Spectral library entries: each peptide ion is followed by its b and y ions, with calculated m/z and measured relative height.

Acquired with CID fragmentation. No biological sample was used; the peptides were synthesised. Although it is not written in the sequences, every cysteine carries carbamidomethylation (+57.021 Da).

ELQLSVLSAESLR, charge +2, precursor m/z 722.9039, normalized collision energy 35
(243.134,30) b2
(288.203,70) y2
(331.677,50) y6++
(371.193,150) b3
(375.235,220) y3
(388.219,30) y7++
(437.753,30) y8++
(481.269,40) y9++
(484.277,140) b4
(504.278,350) y4
(537.811,80) y10++
(571.309,140) b5
(575.315,470) y5
(601.841,190) y11++
(658.383,180) y12++
(662.347,999) y6
(670.377,230) b6
(775.431,999) y7
(783.461,410) b7
(870.493,220) b8
(874.499,360) y8
(941.530,120) b9
(961.531,490) y9
(1070.573,150) b10
(1074.615,230) y10
(1157.605,90) b11
(1202.674,70) y11
(1270.689,50) b12
(1315.758,70) y12

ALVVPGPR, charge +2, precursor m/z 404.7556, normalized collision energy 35
(185.128,260) b2
(213.627,20) y4++
(284.197,260) b3
(312.695,60) y6++
(329.193,20) y3
(369.237,10) y7++
(383.265,689) b4
(426.246,999) y4
(480.318,20) b5
(525.314,350) y5
(624.383,669) y6

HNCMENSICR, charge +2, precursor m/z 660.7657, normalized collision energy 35
(252.109,280) b2
(335.150,97) y2
(412.140,49) b3
(448.234,85) y3
(535.266,195) y4
(543.180,73) b4
(592.236,219) y9++
(649.309,292) y5
(672.223,97) b5
(778.351,292) y6
(786.266,73) b6
(873.298,37) b7
(909.392,487) y7
(986.382,61) b8
(1069.422,999) y8
(1146.412,73) b9
(1183.465,707) y9

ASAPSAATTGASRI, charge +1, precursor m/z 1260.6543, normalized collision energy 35
(604.341,118) y6
(847.463,118) y9
(1031.548,411) y11
(1102.585,176) y12
(1129.560,999) b13

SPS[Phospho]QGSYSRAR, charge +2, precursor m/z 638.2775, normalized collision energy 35
(398.707,20) y7++
(462.736,160) y8++
(480.149,20) b4
(489.289,160) y4
(537.170,50) b5
(546.235,999) y9++
(594.761,10) y10++
(796.406,10) y7
(924.465,10) y8

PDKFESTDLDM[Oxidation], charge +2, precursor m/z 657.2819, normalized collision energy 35
(213.087,73) b2
(281.080,479) y2
(309.150,21) b5++
(341.182,250) b3
(352.666,21) b6++
(394.164,458) y3
(460.703,104) b8++
(488.250,302) b4
(509.191,406) y4
(517.245,83) b9++
(551.242,21) y9++
(574.759,937) b10++
(608.756,198) y10++
(610.239,219) y5
(617.293,999) b5
(697.271,656) y6
(704.325,302) b6
(805.373,458) b7
(826.313,166) y7
(920.400,728) b8
(973.382,177) y8
(1033.484,770) b9
(1101.477,166) y9
(1148.511,989) b10
(1216.504,73) y10

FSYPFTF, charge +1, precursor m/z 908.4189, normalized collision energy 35
(267.134,30) y2
(414.202,10) y3
(495.224,10) b4
(511.255,999) y4
(642.292,70) b5
(674.318,370) y5
(743.340,250) b6
(761.350,20) y6

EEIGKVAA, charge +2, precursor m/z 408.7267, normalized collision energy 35
(161.092,130) y2
(259.092,80) b2
(260.160,180) y3
(279.684,639) y6++
(328.684,80) b6++
(344.205,20) y7++
(364.203,170) b7++
(372.177,130) b3
(388.255,120) y4
(445.277,999) y5
(557.293,10) b5
(558.361,340) y6
(727.398,30) b7

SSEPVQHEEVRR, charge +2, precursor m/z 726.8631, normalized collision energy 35
(413.220,30) y6++
(430.288,70) y3
(477.249,20) y7++
(500.235,20) b5
(559.331,60) y4
(575.310,999) y9++
(628.294,30) b6
(639.831,50) y10++
(683.347,40) y11++
(688.374,50) y5
(765.353,70) b7
(825.433,50) y6
(894.395,90) b8
(1023.438,100) b9
(1122.506,30) b10
(1278.607,150) b11

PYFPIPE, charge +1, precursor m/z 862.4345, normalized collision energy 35
(245.113,110) y2
(261.123,50) b2
(358.197,60) y3
(408.192,210) b3
(455.250,380) y4
(505.245,150) b4
(602.318,190) y5
(618.329,999) b5
(715.381,60) b6